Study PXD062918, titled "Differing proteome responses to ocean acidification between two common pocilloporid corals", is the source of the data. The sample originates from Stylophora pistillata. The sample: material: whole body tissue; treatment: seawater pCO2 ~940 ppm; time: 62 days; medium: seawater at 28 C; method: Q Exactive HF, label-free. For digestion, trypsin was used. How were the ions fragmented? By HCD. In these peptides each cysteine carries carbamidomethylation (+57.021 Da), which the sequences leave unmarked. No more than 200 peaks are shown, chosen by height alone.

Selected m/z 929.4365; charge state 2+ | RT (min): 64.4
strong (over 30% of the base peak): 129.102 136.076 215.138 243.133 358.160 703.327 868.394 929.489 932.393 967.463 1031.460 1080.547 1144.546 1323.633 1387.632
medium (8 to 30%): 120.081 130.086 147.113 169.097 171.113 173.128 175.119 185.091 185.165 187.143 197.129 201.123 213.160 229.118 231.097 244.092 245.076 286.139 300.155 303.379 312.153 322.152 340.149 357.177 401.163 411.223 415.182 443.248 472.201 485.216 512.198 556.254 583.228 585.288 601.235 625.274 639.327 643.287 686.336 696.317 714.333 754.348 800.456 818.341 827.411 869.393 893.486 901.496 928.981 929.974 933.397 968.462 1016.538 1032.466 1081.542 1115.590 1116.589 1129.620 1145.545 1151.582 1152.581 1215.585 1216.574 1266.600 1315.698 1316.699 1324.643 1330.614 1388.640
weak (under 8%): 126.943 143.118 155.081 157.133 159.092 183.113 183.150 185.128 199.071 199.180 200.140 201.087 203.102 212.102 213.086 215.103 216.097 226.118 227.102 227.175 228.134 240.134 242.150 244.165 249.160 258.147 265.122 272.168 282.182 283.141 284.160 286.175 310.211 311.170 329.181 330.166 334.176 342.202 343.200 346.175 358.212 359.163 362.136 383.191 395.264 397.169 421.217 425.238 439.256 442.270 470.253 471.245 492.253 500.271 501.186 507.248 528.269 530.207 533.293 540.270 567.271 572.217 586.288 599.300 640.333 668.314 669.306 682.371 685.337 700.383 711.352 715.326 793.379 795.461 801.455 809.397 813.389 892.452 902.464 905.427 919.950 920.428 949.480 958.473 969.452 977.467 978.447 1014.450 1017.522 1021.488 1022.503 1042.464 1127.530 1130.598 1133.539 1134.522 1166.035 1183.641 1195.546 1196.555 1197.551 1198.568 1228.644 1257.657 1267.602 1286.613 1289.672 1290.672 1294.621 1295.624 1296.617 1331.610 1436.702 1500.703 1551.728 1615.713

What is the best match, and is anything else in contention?
LEDLGDAIVNDFAYM[+15.9949]R
ID confidence: confident, 99%

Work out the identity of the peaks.
175.119 y1
322.152 y2
485.216 y3
556.254 y4
703.327 y5
818.341 y6
932.393 y7
1031.460 y8
1144.546 y9
1215.585 y10
1330.614 y11
1387.632 y12
1500.703 y13
1615.713 y14
243.133 b2
358.160 b3
471.245 b4
528.269 b5
643.287 b6
714.333 b7
827.411 b8
421.217 y3-CH4SO
492.253 y4-CH4SO
639.327 y5-CH4SO
754.348 y6-CH4SO
868.394 y7-CH4SO
967.463 y8-CH4SO
1014.450 y8-NH3
1080.547 y9-CH4SO
1127.530 y9-NH3
1151.582 y10-CH4SO
1198.568 y10-NH3
599.300 y10-H2O(2+)
1323.633 y12-CH4SO
340.149 b3-H2O
625.274 b6-H2O
696.317 b7-H2O
809.397 b8-H2O
1022.503 b10-H2O
215.138 a2
330.166 a3
443.248 a4
500.271 a5
686.336 a7
920.428 parent-H2O(2+)
143.118 int LG-CO
157.133 int AI-CO
171.113 int LG
185.128 int AI
185.165 int IV-CO
201.123 int DL-CO
213.160 int IV
229.118 int DL
244.092 int GDA
245.076 int ED
286.139 int DLG
300.155 int DAI
357.177 int LGDA
415.182 int EDLG
120.081 Imm-F
136.076 Imm-Y
359.163 b3 M+1
640.333 y5-CH4SO M+1
869.393 y7-CH4SO M+1
933.397 y7 M+1
968.462 y8-CH4SO M+1
1032.466 y8 M+1
1081.542 y9-CH4SO M+1
1145.545 y9 M+1
1152.581 y10-CH4SO M+1
1324.643 y12-CH4SO M+1
1331.610 y11 M+1
1388.640 y12 M+1

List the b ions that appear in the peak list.
b2, b3, b4, b5, b6, b7 and b8.

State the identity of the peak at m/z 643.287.
m/z 643.287: b6, the first 6 residues (LEDLGD), charge 1+.

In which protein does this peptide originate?
Transmembrane emp24 domain-containing protein 10 (TMED10, A0A2B4RA29), residues 143 to 158.